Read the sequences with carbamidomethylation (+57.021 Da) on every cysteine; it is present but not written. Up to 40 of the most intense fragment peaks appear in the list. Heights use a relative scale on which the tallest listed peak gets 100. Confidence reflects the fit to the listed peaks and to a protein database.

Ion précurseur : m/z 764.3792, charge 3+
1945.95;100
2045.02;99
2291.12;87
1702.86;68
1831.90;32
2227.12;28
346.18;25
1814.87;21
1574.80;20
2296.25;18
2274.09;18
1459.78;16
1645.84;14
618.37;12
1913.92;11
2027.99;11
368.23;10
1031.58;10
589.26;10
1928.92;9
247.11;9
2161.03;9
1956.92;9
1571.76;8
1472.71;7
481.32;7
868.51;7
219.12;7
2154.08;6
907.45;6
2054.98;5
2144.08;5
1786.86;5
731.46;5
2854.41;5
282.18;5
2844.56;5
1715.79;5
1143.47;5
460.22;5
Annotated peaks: y3 at 368.23, y4 at 481.32, y5 at 618.37, y6 at 731.46, y7 at 868.51, y8 at 1031.58, y13 at 1459.78, y14 at 1574.80, y15 at 1645.84, y16 at 1702.86, y17 at 1831.90, y18 at 1945.95, y19 at 2045.02, y20 at 2144.08, b2 at 247.11, b3 at 346.18, b4 at 460.22, b5 at 589.26, y17-NH3 at 1814.87, y17-H2O(2+) at 907.45, y18-NH3 at 1928.92, y19-NH3 at 2027.99, b3-CH4SO at 282.18, b12-H2O at 1143.47, a2 at 219.12, prec at 2291.12
Peptide candidates: {"M[Oxidation]VVNEGADGGQSVYHIHLHVL": "99%"}
Elemental formula: C100H155N29O31S | Precursor mass error: -0.3 ppm | Bonds covered: 14 of 20 | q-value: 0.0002 | Observed mass: 2290.116 Da | Termini: one end was not made by the enzyme

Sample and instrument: Sample source (organism): Mus musculus. The sample: treatment: proximity-dependent biotinylation of Lima1 interactors; extract: anti-biotin antibody enrichment of biotinylated peptides. The proteins had been digested by trypsin. Acquired on timsTOF Pro. The software merged each recognised isotope cluster into one peak at charge 1.